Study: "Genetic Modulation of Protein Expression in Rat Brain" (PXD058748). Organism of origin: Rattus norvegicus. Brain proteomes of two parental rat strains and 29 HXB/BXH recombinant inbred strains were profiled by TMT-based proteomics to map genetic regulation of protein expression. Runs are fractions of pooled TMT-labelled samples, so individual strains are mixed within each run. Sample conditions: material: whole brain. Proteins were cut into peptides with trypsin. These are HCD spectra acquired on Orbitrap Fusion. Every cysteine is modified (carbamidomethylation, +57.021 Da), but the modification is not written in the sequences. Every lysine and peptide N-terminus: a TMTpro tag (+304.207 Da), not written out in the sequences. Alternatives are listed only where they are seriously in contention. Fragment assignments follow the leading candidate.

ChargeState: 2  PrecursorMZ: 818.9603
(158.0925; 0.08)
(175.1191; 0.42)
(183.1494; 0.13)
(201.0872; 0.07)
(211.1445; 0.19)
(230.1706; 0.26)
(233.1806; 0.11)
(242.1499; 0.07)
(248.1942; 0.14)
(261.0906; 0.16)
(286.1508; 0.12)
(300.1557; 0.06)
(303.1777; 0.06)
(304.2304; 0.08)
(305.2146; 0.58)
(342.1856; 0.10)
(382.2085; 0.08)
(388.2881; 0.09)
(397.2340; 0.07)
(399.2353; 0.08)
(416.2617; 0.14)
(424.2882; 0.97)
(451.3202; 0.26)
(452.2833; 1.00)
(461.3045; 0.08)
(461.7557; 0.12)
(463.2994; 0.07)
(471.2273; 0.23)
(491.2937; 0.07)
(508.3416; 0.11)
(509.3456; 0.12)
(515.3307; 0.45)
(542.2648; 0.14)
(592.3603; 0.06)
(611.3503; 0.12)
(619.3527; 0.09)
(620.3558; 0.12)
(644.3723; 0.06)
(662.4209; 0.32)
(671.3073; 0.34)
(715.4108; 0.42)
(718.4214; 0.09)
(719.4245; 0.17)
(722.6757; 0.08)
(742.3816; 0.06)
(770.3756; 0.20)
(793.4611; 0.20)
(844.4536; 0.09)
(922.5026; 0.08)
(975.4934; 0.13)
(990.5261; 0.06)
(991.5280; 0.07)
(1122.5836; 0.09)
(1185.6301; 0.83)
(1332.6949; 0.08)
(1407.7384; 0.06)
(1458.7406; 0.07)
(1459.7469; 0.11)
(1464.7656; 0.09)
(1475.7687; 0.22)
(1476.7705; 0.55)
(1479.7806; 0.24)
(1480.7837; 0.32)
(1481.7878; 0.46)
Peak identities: 175.12 is y1; 303.18 is y2; 416.26 is y3; 515.33 is y4; 644.37 is y5; 715.41 is y6; 844.45 is y7; 975.49 is y8; 1185.63 is y10; 452.28 is b1; 662.42 is b3; 793.46 is b4; 922.50 is b5; 1122.58 is b7; 158.09 is y1-NH3; 286.15 is y2-NH3; 399.24 is y3-NH3; 424.29 is a1; 183.15 is PL-CO internal; 201.09 is EA internal; 211.14 is PL internal; 242.15 is LQ internal; 261.09 is ME internal; 300.16 is AEV internal; 342.19 is PLM internal; 471.23 is PLME internal; 542.26 is PLMEA internal; 671.31 is PLMEAE internal; 305.21 is cleaved tag
Suggested sequence: FPLMEAEVLQR
Est. probability: 99%
Modifications: only the fixed ones
Molecular formula: C68[13C]7H122N16[15N]2O20S
Calculated monoisotopic mass: 1635.8979 Da
Precursor error: +5.0 ppm
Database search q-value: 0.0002
Protein: Kelch-like protein 22 (Klhl22, D3ZZC3)
Position in protein: 246-256
Protein's organism: Rattus norvegicus
Order taken from the database: P2-L3